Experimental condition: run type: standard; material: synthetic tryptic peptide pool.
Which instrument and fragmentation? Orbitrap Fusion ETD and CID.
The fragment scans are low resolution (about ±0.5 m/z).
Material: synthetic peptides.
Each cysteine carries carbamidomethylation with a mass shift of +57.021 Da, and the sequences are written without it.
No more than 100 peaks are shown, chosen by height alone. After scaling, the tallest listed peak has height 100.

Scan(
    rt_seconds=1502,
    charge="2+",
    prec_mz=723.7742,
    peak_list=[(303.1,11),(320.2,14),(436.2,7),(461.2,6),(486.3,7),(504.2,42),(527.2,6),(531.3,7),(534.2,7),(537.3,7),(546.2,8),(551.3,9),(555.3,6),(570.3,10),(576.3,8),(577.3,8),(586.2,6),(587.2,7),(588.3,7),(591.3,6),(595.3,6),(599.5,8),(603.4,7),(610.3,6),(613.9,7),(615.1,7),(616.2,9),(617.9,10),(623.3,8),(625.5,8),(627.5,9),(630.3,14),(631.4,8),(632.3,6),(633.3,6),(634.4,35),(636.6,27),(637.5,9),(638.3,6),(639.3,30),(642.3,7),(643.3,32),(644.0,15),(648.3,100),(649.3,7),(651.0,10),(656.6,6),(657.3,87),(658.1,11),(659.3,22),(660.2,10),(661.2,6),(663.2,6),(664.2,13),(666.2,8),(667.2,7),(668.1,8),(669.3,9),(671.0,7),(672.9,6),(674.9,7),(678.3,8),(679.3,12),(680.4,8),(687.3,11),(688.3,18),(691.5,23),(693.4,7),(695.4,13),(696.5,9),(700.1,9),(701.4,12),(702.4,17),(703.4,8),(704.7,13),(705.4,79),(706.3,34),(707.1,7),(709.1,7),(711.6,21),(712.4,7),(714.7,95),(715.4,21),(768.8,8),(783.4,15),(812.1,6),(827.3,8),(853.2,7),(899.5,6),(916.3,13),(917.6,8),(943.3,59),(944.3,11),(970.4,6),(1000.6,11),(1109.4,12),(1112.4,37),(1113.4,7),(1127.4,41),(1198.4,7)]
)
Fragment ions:
320.2 y(2)
504.2 y(4)
664.2 y(5)
916.3 y(7)
1112.4 y(9)
531.3 b(5)
783.4 b(7)
943.3 b(8)
1127.4 b(10)
657.3 b(11)++
486.3 y(4)-H2O
1109.4 b(10)-H2O
714.7 parent-H2O++
944.3 b(8) 13C
1113.4 y(9) 13C
First choice: SSCPVHDCPSWD
Confidence: 0.99
PTMs: only the fixed ones
Precursor mass error: -0.1 ppm
Neutral mass: 1445.534 Da
Order not shown by the fragments: S1-C3, P4-V5, H6-D7, P9-S10